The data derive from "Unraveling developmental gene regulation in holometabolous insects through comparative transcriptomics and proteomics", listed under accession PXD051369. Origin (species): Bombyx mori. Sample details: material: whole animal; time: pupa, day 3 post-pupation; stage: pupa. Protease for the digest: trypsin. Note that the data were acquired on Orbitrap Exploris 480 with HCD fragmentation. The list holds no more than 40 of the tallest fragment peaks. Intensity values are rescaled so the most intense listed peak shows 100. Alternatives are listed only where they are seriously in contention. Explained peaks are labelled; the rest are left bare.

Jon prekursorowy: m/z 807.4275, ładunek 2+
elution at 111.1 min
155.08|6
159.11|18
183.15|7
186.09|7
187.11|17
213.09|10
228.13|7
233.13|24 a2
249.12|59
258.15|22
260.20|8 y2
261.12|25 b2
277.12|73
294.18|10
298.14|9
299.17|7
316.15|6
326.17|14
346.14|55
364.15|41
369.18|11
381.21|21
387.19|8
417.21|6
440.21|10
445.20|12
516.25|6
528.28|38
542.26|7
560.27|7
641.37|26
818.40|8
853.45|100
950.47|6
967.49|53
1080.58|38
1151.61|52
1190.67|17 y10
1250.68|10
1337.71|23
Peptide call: YPYPILYDTDLKL
Est. probability: 0.50
Alternatives: another sequence or form 0.50
Observed mass: 1612.840 Da